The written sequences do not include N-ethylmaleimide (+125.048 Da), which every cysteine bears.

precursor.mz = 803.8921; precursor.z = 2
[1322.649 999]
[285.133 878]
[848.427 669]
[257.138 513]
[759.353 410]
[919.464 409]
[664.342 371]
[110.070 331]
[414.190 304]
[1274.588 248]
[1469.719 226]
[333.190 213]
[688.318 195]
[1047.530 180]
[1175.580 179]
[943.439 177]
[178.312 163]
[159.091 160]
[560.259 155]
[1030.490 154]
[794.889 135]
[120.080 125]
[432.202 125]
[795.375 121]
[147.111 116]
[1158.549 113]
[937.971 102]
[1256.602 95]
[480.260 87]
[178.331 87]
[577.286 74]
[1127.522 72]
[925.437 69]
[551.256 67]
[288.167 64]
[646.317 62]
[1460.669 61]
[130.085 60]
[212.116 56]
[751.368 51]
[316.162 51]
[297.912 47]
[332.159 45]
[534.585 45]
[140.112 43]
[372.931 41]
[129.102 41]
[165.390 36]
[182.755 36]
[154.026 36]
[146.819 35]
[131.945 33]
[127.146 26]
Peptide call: HFFQQAPSPSFWK
Match probability: 99%
Modifications: none; Precursor error: -2.0 ppm; Matched intensity: 88%; Cleavages seen: 11 of 12; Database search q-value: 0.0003; Neutral mass: 1605.770 Da; Stretches of unproven order: P9-S10
Annotation:
110.070,imm H
120.080,imm F
129.102,y1-H2O
130.085,y1-NH3
147.111,y1
159.091,imm W
257.138,a2
285.133,b2
316.162,y2-NH3
332.159,int. PSF
333.190,y2
414.190,b3-H2O
432.202,b3
480.260,y3
551.256,int. FFQQ
560.259,b4
664.342,y5
688.318,b5
751.368,y6
759.353,b6
794.889,precursor-H2O²⁺
795.375,precursor-NH3²⁺
848.427,y7
919.464,y8
925.437,b8-H2O
943.439,b8
1030.490,y9-NH3
1047.530,y9
1127.522,b10
1158.549,y10-NH3
1175.580,y10
1274.588,b11
1322.649,y11
1460.669,b12
1469.719,y12

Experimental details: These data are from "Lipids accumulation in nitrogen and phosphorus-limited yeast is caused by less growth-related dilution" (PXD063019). Species listed for the study: Yarrowia lipolytica and Rhodotorula toruloides. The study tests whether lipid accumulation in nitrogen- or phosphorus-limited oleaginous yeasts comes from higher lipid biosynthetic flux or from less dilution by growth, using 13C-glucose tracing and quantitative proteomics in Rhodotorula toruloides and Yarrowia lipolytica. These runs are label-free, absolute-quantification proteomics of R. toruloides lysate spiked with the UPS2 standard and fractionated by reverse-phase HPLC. Experimental condition: strain: IFO0880; material: cells; method: label-free data-dependent acquisition, Orbitrap Fusion Lumos. For digestion, trypsin was used. Note that fragmentation was by HCD.